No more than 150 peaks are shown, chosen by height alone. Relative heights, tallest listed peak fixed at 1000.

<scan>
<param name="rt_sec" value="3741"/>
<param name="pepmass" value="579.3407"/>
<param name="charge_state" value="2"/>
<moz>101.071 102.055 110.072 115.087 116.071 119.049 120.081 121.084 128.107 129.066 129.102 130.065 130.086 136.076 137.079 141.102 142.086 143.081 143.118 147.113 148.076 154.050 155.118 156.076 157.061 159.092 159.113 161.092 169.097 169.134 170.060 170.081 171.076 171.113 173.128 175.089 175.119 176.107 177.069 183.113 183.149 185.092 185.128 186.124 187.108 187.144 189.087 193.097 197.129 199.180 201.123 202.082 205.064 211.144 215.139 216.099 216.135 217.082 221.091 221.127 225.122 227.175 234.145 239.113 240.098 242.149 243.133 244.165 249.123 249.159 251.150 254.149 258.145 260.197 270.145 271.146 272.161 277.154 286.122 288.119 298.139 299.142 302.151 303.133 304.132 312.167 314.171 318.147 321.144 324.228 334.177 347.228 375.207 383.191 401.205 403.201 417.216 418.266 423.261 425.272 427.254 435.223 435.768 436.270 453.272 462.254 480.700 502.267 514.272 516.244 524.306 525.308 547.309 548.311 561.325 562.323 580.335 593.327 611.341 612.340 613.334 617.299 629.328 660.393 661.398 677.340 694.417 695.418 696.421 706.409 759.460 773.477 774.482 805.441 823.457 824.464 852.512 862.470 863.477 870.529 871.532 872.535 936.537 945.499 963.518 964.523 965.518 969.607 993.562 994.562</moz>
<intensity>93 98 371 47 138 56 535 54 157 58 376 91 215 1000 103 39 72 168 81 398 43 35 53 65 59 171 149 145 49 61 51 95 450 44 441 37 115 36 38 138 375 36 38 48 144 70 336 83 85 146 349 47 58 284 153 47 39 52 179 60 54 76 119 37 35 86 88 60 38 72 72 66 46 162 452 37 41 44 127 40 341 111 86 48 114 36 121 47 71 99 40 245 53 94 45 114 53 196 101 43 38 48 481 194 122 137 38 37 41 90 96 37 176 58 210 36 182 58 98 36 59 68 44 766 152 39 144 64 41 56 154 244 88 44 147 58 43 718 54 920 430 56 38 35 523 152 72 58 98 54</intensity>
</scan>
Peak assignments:
* 870.529 = y8
* 660.393 = y6
* 435.768 = y8^2+
* 270.145 = b3-H2O
* 171.076 = b2-H2O
* 871.532 = y8 M+1
* 147.113 = y1
* 129.102 = y1-H2O
* 189.087 = b2
* 347.228 = y3
* 773.477 = y7
* 130.086 = y1-NH3
* 418.266 = y4
* 436.270 = y8^2+ M+1
* 547.309 = y5
* 260.197 = y2
* 661.398 = y6 M+1
* 161.092 = a2
* 453.272 = int PLLE
* 314.171 = int LEA
* 324.228 = int PLL
* 102.055 = immonium E
* 993.562 = b10-H2O
* 611.341 = int PLLEAS
* 524.306 = int PLLEA
* 774.482 = y7 M+1
* 254.149 = int ASL-H2O
* 548.311 = y5 M+1
* 969.607 = y9
* 872.535 = y8 M+2
* 994.562 = b10-H2O M+1
* 401.205 = int LEAS
* 852.512 = y8-H2O
* 272.161 = int ASL
* 288.119 = int EAS
* 427.254 = y8-NH3^2+
* 525.308 = int PLLEA M+1
* 271.146 = b3-H2O M+1
* 612.340 = int PLLEAS M+1
Call: STVPLLEASLK (0.99)
Molecular formula: C52H92N12O17
Calculated monoisotopic mass: 1156.6703 Da
Precursor neutral mass: 1156.667 Da
Order not fixed by the main ion series: S1-T2

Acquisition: Organism(s): Drosophila melanogaster. Peptides were produced with trypsin as the protease. Instrument: Q Exactive (fragmentation by HCD).